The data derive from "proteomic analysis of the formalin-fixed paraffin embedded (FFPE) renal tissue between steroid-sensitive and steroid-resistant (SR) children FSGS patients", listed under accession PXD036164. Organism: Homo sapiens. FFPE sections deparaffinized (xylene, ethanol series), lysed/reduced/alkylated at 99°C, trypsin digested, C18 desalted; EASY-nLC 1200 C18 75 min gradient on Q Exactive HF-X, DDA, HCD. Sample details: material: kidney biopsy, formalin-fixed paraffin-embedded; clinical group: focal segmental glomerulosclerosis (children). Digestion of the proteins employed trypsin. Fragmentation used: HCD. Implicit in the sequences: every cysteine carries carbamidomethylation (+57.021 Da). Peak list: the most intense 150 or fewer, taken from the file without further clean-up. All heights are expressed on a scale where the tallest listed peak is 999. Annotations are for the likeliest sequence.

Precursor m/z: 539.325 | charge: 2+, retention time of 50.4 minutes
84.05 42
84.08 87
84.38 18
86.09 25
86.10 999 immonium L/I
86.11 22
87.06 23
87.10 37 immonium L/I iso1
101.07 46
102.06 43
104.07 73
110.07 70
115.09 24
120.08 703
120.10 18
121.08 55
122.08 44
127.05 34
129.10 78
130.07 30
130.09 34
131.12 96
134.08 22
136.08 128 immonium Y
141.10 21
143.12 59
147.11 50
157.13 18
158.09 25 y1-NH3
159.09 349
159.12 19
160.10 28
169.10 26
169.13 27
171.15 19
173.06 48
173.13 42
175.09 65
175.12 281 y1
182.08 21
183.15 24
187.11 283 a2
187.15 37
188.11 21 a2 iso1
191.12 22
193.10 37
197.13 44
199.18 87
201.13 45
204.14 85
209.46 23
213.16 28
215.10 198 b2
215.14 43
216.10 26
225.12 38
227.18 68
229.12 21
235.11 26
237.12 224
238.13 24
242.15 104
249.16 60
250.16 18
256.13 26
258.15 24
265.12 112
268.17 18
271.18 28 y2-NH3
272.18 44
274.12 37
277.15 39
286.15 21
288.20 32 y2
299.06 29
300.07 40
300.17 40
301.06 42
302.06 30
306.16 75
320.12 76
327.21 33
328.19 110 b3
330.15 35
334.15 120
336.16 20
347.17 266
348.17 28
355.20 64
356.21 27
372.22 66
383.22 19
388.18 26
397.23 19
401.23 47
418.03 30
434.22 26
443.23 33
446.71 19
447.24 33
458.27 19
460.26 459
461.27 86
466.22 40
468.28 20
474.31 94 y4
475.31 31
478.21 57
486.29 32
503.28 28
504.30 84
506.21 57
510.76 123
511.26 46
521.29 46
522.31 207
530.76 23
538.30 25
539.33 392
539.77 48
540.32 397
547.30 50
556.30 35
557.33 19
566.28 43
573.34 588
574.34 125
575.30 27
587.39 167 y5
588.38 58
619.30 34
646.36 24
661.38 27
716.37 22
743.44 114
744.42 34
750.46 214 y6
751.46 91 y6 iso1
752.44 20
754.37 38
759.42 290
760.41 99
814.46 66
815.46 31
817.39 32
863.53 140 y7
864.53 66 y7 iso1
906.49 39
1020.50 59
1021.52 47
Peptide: DVLYLSVIR
Match confidence: very high, 99%
PTMs: none | Cleavages seen: 6 of 8 | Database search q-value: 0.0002 | Observed mass: 1076.635 Da | Stretches of unproven order: D1-V2, S6-V7
Apparently also in the isolation window: GDFWLLGDR (2+), giving b2 173.06, b3 320.12, y3 347.17, y4 460.26, b4 506.21, y5 573.34, y6 759.42, y7 906.49, y8 1021.52